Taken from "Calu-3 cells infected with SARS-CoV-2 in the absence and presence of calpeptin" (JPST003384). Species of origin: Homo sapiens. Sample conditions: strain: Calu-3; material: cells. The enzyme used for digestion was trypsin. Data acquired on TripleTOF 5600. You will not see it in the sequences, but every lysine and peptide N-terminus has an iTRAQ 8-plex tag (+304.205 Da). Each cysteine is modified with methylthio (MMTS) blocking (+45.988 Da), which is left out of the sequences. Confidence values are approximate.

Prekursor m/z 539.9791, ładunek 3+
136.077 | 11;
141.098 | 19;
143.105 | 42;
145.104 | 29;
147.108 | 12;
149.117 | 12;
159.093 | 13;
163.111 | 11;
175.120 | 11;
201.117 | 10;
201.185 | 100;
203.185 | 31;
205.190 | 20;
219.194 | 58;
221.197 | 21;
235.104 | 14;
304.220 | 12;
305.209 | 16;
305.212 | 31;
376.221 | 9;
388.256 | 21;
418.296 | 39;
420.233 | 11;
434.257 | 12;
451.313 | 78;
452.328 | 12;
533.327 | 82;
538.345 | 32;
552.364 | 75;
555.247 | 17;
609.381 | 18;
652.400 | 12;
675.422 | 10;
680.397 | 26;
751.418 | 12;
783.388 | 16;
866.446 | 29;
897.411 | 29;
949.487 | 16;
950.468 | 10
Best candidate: IDFADTVTK (prob. 0.99)
Modified residues: only the fixed ones
Calculated mass: 1616.9235 Da
Matched intensity: 40%
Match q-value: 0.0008
From protein: Unconventional myosin-Ie (MYO1E, Q12965)
Protein positions: 764-772
Species: Homo sapiens
Residues whose order the peaks leave open: T6-V7
Ions assigned:
136.077 | 11 (unknown);
141.098 | 19 (unknown);
143.105 | 42 (unknown);
145.104 | 29 (unknown);
147.108 | 12 (unknown);
149.117 | 12 (unknown);
159.093 | 13 (unknown);
163.111 | 11 (unknown);
175.120 | 11 (unknown);
201.117 | 10 (unknown);
201.185 | 100 (unknown);
203.185 | 31 (unknown);
205.190 | 20 (unknown);
219.194 | 58 (unknown);
221.197 | 21 (unknown);
235.104 | 14 (unknown);
304.220 | 12 (unknown);
305.209 | 16 (unknown);
305.212 | 31 (tag ion);
376.221 | 9 (unknown);
388.256 | 21 (unknown);
418.296 | 39 (b1);
420.233 | 11 (unknown);
434.257 | 12 (y5++);
451.313 | 78 (y1);
452.328 | 12 (unknown);
533.327 | 82 (b2);
538.345 | 32 (unknown);
552.364 | 75 (y2);
555.247 | 17 (unknown);
609.381 | 18 (unknown);
652.400 | 12 (a3);
675.422 | 10 (unknown);
680.397 | 26 (b3);
751.418 | 12 (b4);
783.388 | 16 (unknown);
866.446 | 29 (b5);
897.411 | 29 (unknown);
949.487 | 16 (b6-H2O);
950.468 | 10 (unknown)